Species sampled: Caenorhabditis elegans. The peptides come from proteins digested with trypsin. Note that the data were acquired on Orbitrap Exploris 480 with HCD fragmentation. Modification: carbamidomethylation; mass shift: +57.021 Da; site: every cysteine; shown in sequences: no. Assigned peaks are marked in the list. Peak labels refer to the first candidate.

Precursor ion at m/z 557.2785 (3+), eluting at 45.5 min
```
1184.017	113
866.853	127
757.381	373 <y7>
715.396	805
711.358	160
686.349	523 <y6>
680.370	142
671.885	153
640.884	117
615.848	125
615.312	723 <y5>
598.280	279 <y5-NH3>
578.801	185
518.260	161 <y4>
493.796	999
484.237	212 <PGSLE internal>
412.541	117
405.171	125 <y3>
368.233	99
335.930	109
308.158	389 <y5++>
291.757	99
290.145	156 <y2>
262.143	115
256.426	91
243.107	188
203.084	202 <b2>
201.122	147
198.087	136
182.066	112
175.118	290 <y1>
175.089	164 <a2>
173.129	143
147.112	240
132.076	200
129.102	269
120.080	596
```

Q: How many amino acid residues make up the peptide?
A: Number of residues: 16.

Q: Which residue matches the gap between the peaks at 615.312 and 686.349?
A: Taking the difference yields 71.037, in agreement with alanine (A), residue mass 71.037.

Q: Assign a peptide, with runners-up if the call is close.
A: MAPGSLENLAAPIDDR (high, 99%)

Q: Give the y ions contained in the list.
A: y1, y2, y3, y4, y5, y6 and y7.

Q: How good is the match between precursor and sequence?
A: Theoretical m/z 557.2786; mass error -0.3 ppm.